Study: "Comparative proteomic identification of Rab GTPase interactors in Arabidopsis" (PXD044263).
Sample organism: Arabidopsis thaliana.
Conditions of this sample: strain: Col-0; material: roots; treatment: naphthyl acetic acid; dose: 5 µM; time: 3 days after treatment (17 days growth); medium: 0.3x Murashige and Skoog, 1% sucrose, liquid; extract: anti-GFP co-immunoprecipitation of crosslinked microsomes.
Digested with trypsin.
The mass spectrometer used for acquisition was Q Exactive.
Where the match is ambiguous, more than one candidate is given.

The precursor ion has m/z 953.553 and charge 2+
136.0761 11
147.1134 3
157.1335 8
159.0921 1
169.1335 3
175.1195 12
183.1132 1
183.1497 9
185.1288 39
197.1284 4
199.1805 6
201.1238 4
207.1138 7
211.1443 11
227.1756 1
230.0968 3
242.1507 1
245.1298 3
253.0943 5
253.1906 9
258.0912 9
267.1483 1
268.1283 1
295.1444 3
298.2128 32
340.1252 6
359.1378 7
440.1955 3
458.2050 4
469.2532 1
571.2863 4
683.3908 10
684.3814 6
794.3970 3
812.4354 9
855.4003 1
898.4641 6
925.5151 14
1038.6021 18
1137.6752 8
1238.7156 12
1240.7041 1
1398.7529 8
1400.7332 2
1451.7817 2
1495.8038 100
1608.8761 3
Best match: LAIIPC[Carbamidomethyl]TVLLETLFFR
Estimated confidence: 90%
Monoisotopic mass: 1905.0798 Da; Cleavages seen: 12 of 15; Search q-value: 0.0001
Identified fragments: 1495.8038 = y12+ | 185.1288 = b2+ | 298.2128 = b3+ | 1038.6021 = y8+ | 925.5151 = y7+ | 175.1195 = y1+ | 1238.7156 = y10+ | 211.1443 = IP internal | 683.3908 = y5+ | 183.1497 = IP-CO internal | 812.4354 = y6+ | 258.0912 = PC[Carbamidomethyl] internal | 1137.6752 = y9+ | 1398.7529 = y11+ | 157.1335 = a2+ | 359.1378 = PC[Carbamidomethyl]T internal | 199.1805 = II-CO internal | 684.3814 = PC[Carbamidomethyl]TVLL internal | 201.1238 = TV internal | 458.2050 = PC[Carbamidomethyl]TV internal | 230.0968 = PC[Carbamidomethyl]-CO internal | 1608.8761 = y13+ | 295.1444 = FF internal | 227.1756 = II internal | 183.1132 = TV-H2O internal | 469.2532 = y3+ | 267.1483 = FF-CO internal